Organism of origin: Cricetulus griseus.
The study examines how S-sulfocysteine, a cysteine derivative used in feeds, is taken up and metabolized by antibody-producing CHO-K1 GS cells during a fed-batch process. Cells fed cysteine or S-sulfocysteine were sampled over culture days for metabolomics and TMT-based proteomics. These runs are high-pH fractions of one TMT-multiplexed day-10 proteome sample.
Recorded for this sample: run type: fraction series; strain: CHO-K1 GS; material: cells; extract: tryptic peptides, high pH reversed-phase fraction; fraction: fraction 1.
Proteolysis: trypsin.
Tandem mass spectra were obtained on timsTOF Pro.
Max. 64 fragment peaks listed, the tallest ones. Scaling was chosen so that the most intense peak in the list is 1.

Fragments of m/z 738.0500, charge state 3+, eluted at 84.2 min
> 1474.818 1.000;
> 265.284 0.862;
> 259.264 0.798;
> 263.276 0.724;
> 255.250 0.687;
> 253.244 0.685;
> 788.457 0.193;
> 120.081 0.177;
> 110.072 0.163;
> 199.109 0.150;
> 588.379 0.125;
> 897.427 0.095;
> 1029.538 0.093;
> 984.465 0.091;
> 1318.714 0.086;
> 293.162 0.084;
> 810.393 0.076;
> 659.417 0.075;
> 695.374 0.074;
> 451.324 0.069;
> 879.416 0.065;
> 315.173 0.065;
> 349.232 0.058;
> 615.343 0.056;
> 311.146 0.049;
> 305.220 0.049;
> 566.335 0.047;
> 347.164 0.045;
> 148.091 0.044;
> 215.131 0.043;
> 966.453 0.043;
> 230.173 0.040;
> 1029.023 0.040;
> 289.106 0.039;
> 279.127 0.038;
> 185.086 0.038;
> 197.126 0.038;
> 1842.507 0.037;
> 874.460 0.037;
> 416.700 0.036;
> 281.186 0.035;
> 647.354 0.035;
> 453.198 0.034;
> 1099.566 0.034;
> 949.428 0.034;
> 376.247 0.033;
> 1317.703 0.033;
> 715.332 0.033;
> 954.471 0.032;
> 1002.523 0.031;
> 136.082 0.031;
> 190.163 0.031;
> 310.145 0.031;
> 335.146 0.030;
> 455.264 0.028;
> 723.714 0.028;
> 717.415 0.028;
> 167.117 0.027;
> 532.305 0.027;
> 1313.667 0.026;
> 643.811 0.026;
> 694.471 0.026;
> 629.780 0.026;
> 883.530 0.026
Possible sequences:
1) [+304.2071]-NFEDSSPETIEAHK[+304.2071] - firm
Formula: C84[13C]14H152N20[15N]4O33
Calculated mass: 2211.1305 Da
Precursor error: -1.0 ppm
Share of listed intensity explained: 17%
Protein match: Importin-11 (Ipo11, A0A8C2LVK9)
Position in protein: 338-351
Observed mass: 2211.128 Da
Order not fixed by the main ion series: N1-F2, P7-I10
Interpreted peaks:
> 1474.818 1.000 n/a;
> 265.284 0.862 n/a;
> 259.264 0.798 n/a;
> 263.276 0.724 n/a;
> 255.250 0.687 n/a;
> 253.244 0.685 n/a;
> 788.457 0.193 y4;
> 120.081 0.177 imm. F;
> 110.072 0.163 imm. H;
> 199.109 0.150 n/a;
> 588.379 0.125 y2;
> 897.427 0.095 b5;
> 1029.538 0.093 n/a;
> 984.465 0.091 b6;
> 1318.714 0.086 n/a;
> 293.162 0.084 n/a;
> 810.393 0.076 b4;
> 659.417 0.075 y3;
> 695.374 0.074 b3;
> 451.324 0.069 y1;
> 879.416 0.065 b5-H2O;
> 315.173 0.065 n/a;
> 349.232 0.058 n/a;
> 615.343 0.056 n/a;
> 311.146 0.049 n/a;
> 305.220 0.049 n/a;
> 566.335 0.047 b2;
> 347.164 0.045 n/a;
> 148.091 0.044 n/a;
> 215.131 0.043 n/a;
> 966.453 0.043 b6-H2O;
> 230.173 0.040 n/a;
> 1029.023 0.040 n/a;
> 289.106 0.039 n/a;
> 279.127 0.038 n/a;
> 185.086 0.038 n/a;
> 197.126 0.038 n/a;
> 1842.507 0.037 n/a;
> 874.460 0.037 n/a;
> 416.700 0.036 n/a;
> 281.186 0.035 n/a;
> 647.354 0.035 n/a;
> 453.198 0.034 n/a;
> 1099.566 0.034 n/a;
> 949.428 0.034 n/a;
> 376.247 0.033 n/a;
> 1317.703 0.033 n/a;
> 715.332 0.033 n/a;
> 954.471 0.032 n/a;
> 1002.523 0.031 n/a;
> 136.082 0.031 n/a;
> 190.163 0.031 n/a;
> 310.145 0.031 n/a;
> 335.146 0.030 n/a;
> 455.264 0.028 n/a;
> 723.714 0.028 n/a;
> 717.415 0.028 n/a;
> 167.117 0.027 n/a;
> 532.305 0.027 n/a;
> 1313.667 0.026 n/a;
> 643.811 0.026 n/a;
> 694.471 0.026 n/a;
> 629.780 0.026 n/a;
> 883.530 0.026 y5-H2O